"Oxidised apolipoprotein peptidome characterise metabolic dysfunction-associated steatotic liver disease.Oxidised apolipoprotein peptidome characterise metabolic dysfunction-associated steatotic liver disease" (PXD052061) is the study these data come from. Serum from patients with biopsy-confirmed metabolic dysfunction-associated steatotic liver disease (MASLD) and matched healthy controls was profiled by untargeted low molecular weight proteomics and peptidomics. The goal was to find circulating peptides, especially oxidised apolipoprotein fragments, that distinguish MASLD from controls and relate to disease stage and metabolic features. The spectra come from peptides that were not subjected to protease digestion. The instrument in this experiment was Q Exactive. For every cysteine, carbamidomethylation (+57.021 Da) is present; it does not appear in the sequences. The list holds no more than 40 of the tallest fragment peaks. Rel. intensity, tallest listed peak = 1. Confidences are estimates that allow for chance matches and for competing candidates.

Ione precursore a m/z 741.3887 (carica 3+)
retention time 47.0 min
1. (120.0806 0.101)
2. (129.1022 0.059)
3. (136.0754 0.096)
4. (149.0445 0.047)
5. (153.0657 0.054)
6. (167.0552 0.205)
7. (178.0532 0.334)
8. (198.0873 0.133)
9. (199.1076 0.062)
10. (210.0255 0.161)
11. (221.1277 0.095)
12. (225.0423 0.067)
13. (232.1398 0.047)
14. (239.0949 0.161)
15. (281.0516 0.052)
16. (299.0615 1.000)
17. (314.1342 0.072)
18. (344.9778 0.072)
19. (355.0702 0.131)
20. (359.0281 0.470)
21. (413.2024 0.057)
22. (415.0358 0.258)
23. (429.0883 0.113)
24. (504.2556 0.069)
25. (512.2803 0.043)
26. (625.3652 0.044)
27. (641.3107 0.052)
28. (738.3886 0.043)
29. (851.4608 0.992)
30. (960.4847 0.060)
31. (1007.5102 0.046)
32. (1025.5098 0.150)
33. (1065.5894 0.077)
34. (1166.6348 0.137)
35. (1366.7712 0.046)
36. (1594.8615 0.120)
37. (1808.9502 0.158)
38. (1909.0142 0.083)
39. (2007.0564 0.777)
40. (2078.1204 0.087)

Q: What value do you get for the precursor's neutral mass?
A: 2221.144 Da; that is (m/z − 1.00728) times 3.

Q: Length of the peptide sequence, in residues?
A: 21 residues long.

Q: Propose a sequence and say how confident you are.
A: GSAPTDVLDSLTTIPELKDHL
How sure: very strong
Other possibilities: none in contention

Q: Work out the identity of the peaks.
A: b(3)-H2O 198.0873, internal PTD 314.1342, internal PTDV 413.2024, y(4) 512.2803, y(5) 625.3652, internal PTDVLD 641.3107, y(7) 851.4608, y(9) 1065.5894, y(10) 1166.6348, y(14) 1594.8615, y(16) 1808.9502, y(18) 2007.0564

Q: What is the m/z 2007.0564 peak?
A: Peak m/z 2007.0564 -> y(18): the last 18 residues (PTDVLDSLTTIPELKDHL), charge 1+.

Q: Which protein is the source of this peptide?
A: Fermitin family homolog 3 (FERMT3, Q86UX7), residues 336 to 356.

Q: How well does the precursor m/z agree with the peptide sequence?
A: The expected m/z is 741.3899, making the error -1.6 ppm.